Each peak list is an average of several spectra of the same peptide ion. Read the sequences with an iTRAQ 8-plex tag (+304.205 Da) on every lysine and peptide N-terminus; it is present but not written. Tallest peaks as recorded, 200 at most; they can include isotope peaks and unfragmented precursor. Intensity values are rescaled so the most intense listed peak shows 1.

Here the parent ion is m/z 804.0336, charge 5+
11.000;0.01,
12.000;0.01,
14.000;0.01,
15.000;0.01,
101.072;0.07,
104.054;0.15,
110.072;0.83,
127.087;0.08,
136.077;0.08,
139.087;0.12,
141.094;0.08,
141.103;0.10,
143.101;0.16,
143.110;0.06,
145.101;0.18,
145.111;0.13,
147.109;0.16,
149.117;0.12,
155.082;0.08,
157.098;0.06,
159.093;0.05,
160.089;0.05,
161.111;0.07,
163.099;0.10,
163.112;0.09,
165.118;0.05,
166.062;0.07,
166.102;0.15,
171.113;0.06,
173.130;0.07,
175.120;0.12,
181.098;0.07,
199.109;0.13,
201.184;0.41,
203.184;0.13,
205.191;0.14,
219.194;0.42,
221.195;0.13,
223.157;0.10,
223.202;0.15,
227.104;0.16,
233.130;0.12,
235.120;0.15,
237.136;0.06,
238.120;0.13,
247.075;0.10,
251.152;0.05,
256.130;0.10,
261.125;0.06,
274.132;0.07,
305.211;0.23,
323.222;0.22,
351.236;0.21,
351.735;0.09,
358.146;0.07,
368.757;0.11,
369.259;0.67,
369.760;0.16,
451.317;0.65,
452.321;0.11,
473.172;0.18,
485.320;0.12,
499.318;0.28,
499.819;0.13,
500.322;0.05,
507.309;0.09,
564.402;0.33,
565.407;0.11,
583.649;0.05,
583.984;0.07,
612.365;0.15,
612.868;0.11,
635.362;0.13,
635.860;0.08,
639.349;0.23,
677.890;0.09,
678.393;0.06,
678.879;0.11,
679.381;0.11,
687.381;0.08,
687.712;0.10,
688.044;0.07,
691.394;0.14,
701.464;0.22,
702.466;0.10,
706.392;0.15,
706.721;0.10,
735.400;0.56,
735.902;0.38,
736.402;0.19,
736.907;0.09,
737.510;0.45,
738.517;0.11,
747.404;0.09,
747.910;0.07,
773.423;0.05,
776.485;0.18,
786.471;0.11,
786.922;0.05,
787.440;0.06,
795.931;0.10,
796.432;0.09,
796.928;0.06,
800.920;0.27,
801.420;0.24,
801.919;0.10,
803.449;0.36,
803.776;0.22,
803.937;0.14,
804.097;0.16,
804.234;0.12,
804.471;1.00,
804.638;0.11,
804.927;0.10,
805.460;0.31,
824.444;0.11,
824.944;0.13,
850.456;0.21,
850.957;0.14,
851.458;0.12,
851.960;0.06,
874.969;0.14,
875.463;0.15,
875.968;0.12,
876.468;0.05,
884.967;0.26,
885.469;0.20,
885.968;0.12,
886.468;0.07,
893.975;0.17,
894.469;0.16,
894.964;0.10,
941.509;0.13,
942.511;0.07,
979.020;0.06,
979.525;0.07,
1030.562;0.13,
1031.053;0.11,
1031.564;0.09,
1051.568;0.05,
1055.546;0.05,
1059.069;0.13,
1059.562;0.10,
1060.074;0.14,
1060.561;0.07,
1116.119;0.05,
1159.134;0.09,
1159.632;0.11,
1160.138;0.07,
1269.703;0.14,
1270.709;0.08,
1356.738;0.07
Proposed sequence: KPYPEMDMVSIGPTITGPHSPDEQVHIK
Confidence: 0.99
Theoretical neutral mass: 4015.1315 Da; Share of listed intensity explained: 66%; Cleavages seen: 19 of 27
Assignments: Q immonium (101.072); M immonium (104.054); H immonium (110.072); GP-CO internal (127.087); Y immonium (136.077); GP internal (155.082); IG internal (171.113); PT-H2O internal (181.098); PT internal (199.109); HI-CO internal (223.157); PE internal (227.104); PY-CO internal (233.130); PH internal (235.120); VH internal (237.136); GPT-H2O internal (238.120); MD internal (247.075); HI internal (251.152); GPT internal (256.130); PY internal (261.125); intact tag (305.211); y3 2+ (351.236); y3 2+ isotope (351.735); PEM internal (358.146); b1 2+ (369.259); b1 2+ isotope (369.760); y1 (451.317); y1 isotope (452.321); PEMD internal (473.172); b3 2+ (499.318); b3 2+ isotope (499.819); b3 2+ 2nd isotope (500.322); y2 (564.402); y2 isotope (565.407); y13 3+ (583.649); y13 3+ isotope (583.984); b5 2+ (612.365); b5 2+ isotope (612.868); y8 2+ (635.362); y8 2+ isotope (635.860); b6 2+ (677.890); b6 2+ isotope (678.393); y9 2+ (678.879); y9 2+ isotope (679.381); y16 3+ (687.381); y16 3+ isotope (687.712); y16 3+ 2nd isotope (688.044); y3 (701.464); y3 isotope (702.466); y17 3+ (706.392); y17 3+ isotope (706.721); b7 2+ (735.400); b7 2+ isotope (735.902); b7 2+ 2nd isotope (736.402); b7 2+ 3rd isotope (736.907); b1 (737.510); b1 isotope (738.517); y10 2+ (747.404); y10 2+ isotope (747.910); y11-H2O 2+ (786.922); y11 2+ (795.931); y11 2+ isotope (796.432); y11 2+ 2nd isotope (796.928); b8 2+ (800.920); b8 2+ isotope (801.420); b8 2+ 2nd isotope (801.919); y12 2+ (824.444); y12 2+ isotope (824.944); b9 2+ (850.456); b9 2+ isotope (850.957); b9 2+ 2nd isotope (851.458); b9 2+ 3rd isotope (851.960); y13 2+ (874.969); y13 2+ isotope (875.463); y13 2+ 2nd isotope (875.968); y13 2+ 3rd isotope (876.468); b10-H2O 2+ (884.967); b10-H2O 2+ isotope (885.469); b10-H2O 2+ 2nd isotope (885.968); b10-H2O 2+ 3rd isotope (886.468); b10 2+ (893.975); b10 2+ isotope (894.469); b10 2+ 2nd isotope (894.964); b11-H2O 2+ (941.509); b12 2+ (979.020); b12 2+ isotope (979.525); y16 2+ (1030.562); y16 2+ isotope (1031.053); y16 2+ 2nd isotope (1031.564); y17 2+ (1059.069); y17 2+ isotope (1059.562); y17 2+ 2nd isotope (1060.074); y17 2+ 3rd isotope (1060.561); y19 2+ (1159.134); y19 2+ isotope (1159.632); y19 2+ 2nd isotope (1160.138); y8 (1269.703); y8 isotope (1270.709); y9 (1356.738)

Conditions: Species sampled: Escherichia coli. The technique used to fragment the peptides was HCD.